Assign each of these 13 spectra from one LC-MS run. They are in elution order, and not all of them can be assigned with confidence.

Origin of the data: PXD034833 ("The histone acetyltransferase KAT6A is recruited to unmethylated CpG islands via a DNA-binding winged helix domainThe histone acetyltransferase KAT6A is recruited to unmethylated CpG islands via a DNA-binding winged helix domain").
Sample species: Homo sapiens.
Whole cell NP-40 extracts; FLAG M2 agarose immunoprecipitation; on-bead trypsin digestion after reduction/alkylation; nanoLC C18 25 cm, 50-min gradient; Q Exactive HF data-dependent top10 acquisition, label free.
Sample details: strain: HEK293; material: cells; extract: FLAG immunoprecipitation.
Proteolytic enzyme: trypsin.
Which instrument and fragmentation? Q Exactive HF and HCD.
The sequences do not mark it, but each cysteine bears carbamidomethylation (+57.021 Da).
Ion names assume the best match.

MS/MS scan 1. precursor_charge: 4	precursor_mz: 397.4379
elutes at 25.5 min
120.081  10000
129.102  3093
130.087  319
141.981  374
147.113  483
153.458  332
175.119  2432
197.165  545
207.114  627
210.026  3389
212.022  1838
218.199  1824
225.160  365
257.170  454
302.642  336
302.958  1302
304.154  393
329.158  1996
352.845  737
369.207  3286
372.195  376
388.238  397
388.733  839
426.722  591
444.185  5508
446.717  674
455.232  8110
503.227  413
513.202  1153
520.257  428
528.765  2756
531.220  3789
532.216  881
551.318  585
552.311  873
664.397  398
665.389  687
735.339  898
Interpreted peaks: 175.119 (y1), 369.207 (y5^2+), 426.722 (y6^2+), 455.232 (y7^2+), 528.765 (y8^2+), 352.845 (y8^3+), 329.158 (b3), 444.185 (b4), 531.220 (b5), 446.717 (y7-NH3^2+), 520.257 (y8-NH3^2+), 513.202 (b5-H2O), 120.081 (immonium F)
Call: RGDDSFGDKYRDR, probability 99%
Share of listed intensity explained: 65% | Order not shown by the fragments: R1-D3, K9-D12

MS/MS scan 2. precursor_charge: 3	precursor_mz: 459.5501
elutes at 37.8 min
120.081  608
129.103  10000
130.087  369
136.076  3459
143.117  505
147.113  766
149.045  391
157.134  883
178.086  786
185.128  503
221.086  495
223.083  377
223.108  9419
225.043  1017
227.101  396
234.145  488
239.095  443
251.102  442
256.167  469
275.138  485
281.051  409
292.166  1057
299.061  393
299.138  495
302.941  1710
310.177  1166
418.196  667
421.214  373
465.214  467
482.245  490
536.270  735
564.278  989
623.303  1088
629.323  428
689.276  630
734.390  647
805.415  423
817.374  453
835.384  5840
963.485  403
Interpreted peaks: 147.113 (y1), 310.177 (y2), 536.270 (y4), 623.303 (y5), 835.384 (y7), 418.196 (y7^2+), 963.485 (y8), 482.245 (y8^2+), 251.102 (b2), 129.103 (y1-H2O), 130.087 (y1-NH3), 292.166 (y2-H2O), 421.214 (y3-H2O), 817.374 (y7-H2O), 223.108 (a2), 227.101 (internal PE), 689.276 (internal PDSPEY), 136.076 (immonium Y)
Call: SYYKPDSPEYK, probability 99%
Share of listed intensity explained: 74% | Order not shown by the fragments: S1-Y2, P5-D6, P8-E9
Probable second peptide in the scan: LAAVVSACK (2+, m/z 459.76): 185.128 (b2), 256.167 (b3), 465.214 (y4), 564.278 (y5), 734.390 (y7)

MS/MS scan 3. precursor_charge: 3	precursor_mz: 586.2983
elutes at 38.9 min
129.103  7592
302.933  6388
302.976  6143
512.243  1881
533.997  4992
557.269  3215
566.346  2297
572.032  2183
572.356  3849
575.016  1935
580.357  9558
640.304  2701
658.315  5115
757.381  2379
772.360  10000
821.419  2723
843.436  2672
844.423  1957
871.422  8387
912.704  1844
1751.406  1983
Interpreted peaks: 557.269 (b5), 772.360 (b7), 871.422 (b8), 757.381 (b14^2+), 821.419 (b15^2+), 843.436 (a8)
Call: SRSPESQVIGENTKQP, probability 90%
Share of listed intensity explained: 33% | Order not shown by the fragments: S1-E5, S6-Q7, I9-K14

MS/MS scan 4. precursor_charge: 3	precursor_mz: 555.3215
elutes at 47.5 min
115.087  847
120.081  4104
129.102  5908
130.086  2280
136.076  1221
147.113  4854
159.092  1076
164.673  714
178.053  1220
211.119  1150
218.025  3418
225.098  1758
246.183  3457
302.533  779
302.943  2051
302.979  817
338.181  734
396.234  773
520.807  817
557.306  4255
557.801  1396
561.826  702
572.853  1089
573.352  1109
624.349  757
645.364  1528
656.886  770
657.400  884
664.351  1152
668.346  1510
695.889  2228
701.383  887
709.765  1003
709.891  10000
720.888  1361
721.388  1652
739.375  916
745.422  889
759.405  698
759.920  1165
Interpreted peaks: 147.113 (y1), 246.183 (y2), 520.807 (y9^2+), 624.349 (b5), 739.375 (b6), 645.364 (b11^2+), 709.891 (b12^2+), 129.102 (y1-H2O), 130.086 (y1-NH3), 745.422 (y13-H2O^2+), 701.383 (b12-NH3^2+)
Call: RPLQEDRLLPAEVK, probability 90%
Share of listed intensity explained: 44% | Order not shown by the fragments: R1-E5, R7-A11

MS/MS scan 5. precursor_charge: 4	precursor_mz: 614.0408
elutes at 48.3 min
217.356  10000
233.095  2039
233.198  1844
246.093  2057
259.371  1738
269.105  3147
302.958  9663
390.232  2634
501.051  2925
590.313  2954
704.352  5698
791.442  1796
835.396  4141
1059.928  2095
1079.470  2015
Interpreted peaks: 390.232 (y4), 590.313 (y6), 704.352 (y7), 835.396 (y8), 269.105 (b2)
Call: HMIYEESGNKSTAGIMNAEAATK, probability 60%

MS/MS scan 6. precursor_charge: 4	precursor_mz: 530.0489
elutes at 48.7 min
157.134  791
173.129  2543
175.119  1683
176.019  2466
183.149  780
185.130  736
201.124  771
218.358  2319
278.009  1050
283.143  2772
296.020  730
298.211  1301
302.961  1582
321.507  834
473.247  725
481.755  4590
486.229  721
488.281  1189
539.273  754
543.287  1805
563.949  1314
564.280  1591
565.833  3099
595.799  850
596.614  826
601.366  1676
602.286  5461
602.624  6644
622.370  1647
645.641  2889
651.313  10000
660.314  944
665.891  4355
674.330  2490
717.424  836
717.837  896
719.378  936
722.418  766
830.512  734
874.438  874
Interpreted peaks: 717.424 (y6), 830.512 (y7), 565.833 (y10^2+), 622.370 (y11^2+), 665.891 (y12^2+), 722.418 (y13^2+), 674.330 (b7), 874.438 (b9)
Call: AKSQGMALSLGDKINLSQKK, probability 90%
Share of listed intensity explained: 19% | Order not shown by the fragments: A1-A7, G11-K13, N15-K20

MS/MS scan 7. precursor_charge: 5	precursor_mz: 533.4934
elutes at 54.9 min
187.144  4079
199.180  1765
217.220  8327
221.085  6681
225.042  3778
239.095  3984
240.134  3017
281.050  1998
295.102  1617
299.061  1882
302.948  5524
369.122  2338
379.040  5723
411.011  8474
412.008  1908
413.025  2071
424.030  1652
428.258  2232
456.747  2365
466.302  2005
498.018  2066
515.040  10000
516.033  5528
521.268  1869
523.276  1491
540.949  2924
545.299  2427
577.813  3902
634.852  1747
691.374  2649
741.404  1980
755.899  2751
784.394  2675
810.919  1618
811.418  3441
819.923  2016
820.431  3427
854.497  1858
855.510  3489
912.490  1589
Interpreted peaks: 784.394 (y7), 912.490 (y8), 456.747 (y8^2+), 521.268 (y9^2+), 577.813 (y10^2+), 691.374 (y12^2+), 755.899 (y13^2+), 819.923 (y14^2+), 810.919 (y14-H2O^2+), 811.418 (y14-NH3^2+), 240.134 (b2-NH3), 466.302 (b4-NH3), 820.431 (y14^2+ M+1)
Call: QKLIAEQTLQENLIEKGSNLHEK, probability 90%
Share of listed intensity explained: 25% | Order not shown by the fragments: Q1-L9, N12-L13, G17-K23

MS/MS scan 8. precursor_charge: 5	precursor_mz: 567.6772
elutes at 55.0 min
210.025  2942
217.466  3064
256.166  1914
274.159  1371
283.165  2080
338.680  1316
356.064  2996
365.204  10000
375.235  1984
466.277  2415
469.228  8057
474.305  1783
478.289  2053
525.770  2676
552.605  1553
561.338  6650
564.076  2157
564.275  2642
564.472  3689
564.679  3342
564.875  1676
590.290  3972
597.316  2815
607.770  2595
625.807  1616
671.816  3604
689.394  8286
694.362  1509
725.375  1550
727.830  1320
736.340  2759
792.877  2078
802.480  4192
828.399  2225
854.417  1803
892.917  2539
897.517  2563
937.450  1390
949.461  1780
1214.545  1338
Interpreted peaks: 466.277 (y3), 597.316 (y4), 725.375 (y5), 854.417 (y6), 607.770 (y9^2+), 671.816 (y10^2+), 736.340 (y11^2+), 792.877 (y12^2+), 828.399 (y13^2+), 552.605 (y13^3+), 892.917 (y14^2+), 949.461 (y15^2+), 365.204 (b3), 478.289 (b4), 283.165 (b5^2+), 694.362 (b6), 937.450 (b8), 469.228 (b8^2+), 525.770 (b9^2+), 590.290 (b10^2+), 625.807 (b11^2+), 727.830 (y11-NH3^2+), 274.159 (b5-H2O^2+), 338.680 (b6-H2O^2+), 564.076 (prec-H2O^5+), 564.275 (prec-NH3^5+), 564.472 (prec-NH3^5+ M+1)
Call: RAHLSENELEALEKNDMEQMKYR, probability 99%
Share of listed intensity explained: 63% | Order not shown by the fragments: R1-H3, N7-E8, N15-M17, K21-R23

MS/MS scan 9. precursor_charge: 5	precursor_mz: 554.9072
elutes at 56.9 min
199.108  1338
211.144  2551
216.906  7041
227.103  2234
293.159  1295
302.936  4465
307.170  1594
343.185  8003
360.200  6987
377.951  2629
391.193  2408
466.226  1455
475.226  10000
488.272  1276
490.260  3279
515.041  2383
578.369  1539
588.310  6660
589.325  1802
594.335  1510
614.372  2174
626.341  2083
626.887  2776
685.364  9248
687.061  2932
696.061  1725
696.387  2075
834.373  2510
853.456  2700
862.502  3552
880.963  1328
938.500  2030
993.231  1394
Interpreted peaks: 360.200 (y3), 475.226 (y4), 588.310 (y5), 685.364 (y6), 343.185 (y6^2+), 853.456 (y8), 391.193 (b3), 834.373 (b6), 466.226 (b7^2+), 696.061 (b18^3+), 199.108 (internal EP-CO), 211.144 (internal PL), 227.103 (internal EP)
Call: FDKWQEPPPVKQVKPLPAPLDGQR, probability 90%
Share of listed intensity explained: 54% | Order not shown by the fragments: F1-K3, W4-E6, P8-L16, P17-A18, G22-R24

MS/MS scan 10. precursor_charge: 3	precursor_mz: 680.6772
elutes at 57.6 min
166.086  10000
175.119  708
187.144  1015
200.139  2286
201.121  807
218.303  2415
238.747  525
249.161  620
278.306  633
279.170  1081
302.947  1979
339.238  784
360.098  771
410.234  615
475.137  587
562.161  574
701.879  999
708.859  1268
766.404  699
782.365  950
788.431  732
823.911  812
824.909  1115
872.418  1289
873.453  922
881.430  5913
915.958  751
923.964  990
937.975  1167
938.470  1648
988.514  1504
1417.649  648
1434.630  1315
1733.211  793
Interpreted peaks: 166.086 (y1), 279.170 (y2), 200.139 (b2), 701.879 (b12^2+), 766.404 (b13^2+), 823.911 (b14^2+), 881.430 (b15^2+), 937.975 (b16^2+), 872.418 (b15-H2O^2+), 339.238 (internal KPI), 938.470 (b16^2+ M+1)
Call: AKKPIKYLEESDEDDLF, probability 90%
Share of listed intensity explained: 55% | Order not shown by the fragments: A1-K2, K3-D12

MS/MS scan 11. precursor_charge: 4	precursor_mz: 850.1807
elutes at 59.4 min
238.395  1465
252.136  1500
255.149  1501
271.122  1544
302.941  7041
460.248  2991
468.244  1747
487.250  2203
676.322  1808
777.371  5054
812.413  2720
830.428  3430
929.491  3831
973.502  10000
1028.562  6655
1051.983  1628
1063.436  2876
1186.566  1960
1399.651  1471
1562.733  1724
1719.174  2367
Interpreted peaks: 460.248 (y4), 676.322 (y6), 777.371 (y7), 973.502 (y9), 487.250 (y9^2+), 1562.733 (y15), 830.428 (b8), 929.491 (b9), 1028.562 (b10), 812.413 (b8-H2O), 468.244 (internal PELQ)
Call: SSVKTPETVVPTAPELQASASTDQPVTSEPTSR, probability 90%
Share of listed intensity explained: 64% | Order not shown by the fragments: S1-T8, P11-A18, S19-Q24, P25-V26, S28-E29, P30-R33

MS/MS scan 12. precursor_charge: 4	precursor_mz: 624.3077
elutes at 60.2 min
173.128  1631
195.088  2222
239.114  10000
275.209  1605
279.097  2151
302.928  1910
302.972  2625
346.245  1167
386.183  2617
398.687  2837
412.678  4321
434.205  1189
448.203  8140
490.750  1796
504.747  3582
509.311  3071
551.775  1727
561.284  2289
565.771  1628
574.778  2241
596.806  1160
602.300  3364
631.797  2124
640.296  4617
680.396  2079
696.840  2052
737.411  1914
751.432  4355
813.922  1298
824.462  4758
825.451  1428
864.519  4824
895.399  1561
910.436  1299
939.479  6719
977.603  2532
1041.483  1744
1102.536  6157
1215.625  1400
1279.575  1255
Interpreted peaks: 275.209 (y2), 346.245 (y3), 509.311 (y4), 737.411 (y6), 939.479 (y8), 1102.536 (y9), 551.775 (y9^2+), 1215.625 (y10), 239.114 (b2), 386.183 (b3), 574.778 (b12^2+), 1279.575 (b13), 640.296 (b13^2+), 696.840 (b14^2+), 565.771 (b12-H2O^2+), 279.097 (internal YD)
Call: THFGGGKTTGFGMIYDSLDYAKK, probability 99%
Share of listed intensity explained: 44% | Order not shown by the fragments: T1-H2, G4-G12, D16-S17, L18-D19

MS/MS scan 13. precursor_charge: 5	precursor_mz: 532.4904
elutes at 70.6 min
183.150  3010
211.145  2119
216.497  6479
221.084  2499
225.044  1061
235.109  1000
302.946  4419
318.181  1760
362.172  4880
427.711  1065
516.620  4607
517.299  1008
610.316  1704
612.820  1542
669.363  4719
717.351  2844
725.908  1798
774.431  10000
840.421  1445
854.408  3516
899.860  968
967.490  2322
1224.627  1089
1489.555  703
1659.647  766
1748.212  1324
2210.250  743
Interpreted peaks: 717.351 (y6), 854.408 (y7), 427.711 (y7^2+), 967.490 (y8), 1224.627 (y10), 612.820 (y10^2+), 669.363 (y11^2+), 725.908 (y12^2+), 774.431 (y13^2+), 516.620 (y13^3+), 183.150 (internal IP-CO), 211.145 (internal IP), 235.109 (internal FS)
Call: TGTGKTFSFAIPLIEKLHGELQDR, probability 90%
Share of listed intensity explained: 57% | Order not shown by the fragments: T1-I11, E15-K16, G19-R24